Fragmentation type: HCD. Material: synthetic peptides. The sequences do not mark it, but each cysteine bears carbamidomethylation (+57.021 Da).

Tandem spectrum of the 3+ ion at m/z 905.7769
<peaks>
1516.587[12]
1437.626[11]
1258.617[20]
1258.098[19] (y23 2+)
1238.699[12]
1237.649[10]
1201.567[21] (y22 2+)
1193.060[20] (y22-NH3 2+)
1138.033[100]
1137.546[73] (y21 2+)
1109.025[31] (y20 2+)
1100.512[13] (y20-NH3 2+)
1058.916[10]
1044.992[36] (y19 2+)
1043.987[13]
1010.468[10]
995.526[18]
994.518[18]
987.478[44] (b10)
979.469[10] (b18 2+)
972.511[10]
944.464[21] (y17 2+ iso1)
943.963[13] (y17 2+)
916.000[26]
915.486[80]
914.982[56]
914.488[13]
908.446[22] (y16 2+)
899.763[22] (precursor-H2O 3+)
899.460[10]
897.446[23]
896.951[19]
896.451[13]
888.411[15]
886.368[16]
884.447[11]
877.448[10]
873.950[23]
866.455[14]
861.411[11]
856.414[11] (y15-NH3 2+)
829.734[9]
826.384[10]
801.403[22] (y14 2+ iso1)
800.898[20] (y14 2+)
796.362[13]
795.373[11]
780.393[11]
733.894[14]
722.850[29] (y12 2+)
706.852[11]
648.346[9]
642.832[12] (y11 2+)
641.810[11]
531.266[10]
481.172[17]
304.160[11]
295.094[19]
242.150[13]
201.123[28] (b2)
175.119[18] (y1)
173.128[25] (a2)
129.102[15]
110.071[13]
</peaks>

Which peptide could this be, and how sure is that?
- SLLQGQDSASQGVCPCRLCGAVPVR - 0.99